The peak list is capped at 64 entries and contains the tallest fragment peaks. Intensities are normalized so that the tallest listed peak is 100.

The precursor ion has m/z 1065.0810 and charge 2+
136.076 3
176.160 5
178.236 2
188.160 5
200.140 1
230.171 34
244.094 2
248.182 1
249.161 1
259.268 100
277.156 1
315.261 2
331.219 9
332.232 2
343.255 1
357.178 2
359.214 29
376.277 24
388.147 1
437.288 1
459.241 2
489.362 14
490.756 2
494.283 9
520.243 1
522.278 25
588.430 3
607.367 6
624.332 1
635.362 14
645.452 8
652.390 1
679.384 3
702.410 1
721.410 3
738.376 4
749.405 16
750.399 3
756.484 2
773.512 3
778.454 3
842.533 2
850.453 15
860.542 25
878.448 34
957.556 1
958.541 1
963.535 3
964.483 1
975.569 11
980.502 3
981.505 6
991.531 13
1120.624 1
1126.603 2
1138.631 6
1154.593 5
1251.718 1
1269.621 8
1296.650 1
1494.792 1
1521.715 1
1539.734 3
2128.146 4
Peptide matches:
1. (tmt)-EYLNEIYNSQGVLK(tmt) via the M+1 peak | likely, 80%
2. (tmt)-EYLDEIYNSQGVLK(tmt) | long shot, 5%
The fragments do not clearly separate these candidates.
Measured neutral mass: 2128.147 Da (M+1 peak)
Annotation for the leading candidate: 136.076 Imm-Y, 230.171 tag ion, 244.094 int(NE), 249.161 int(YL-CO), 277.156 int(YL), 331.219 a1, 357.178 int(LNE), 359.214 b1, 376.277 y1, 489.362 y2, 494.283 a2, 520.243 int(YLNE), 522.278 b2, 588.430 y3, 607.367 a3, 635.362 b3, 645.452 y4, 721.410 a4, 749.405 b4, 756.484 y5-NH3, 773.512 y5, 842.533 y6-H2O, 850.453 a5, 860.542 y6, 878.448 b5, 957.556 y7-NH3, 963.535 a6, 991.531 b6, 1120.624 y8-NH3, 1126.603 a7, 1154.593 b7

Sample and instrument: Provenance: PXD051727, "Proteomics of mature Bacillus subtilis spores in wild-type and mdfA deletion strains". The sample material stems from Bacillus subtilis PY79. Experimental condition: strain: PY79; material: mature spores; extract: high pH reversed-phase peptide fraction; fraction: 3. Digested with trypsin. Which instrument? Orbitrap Fusion.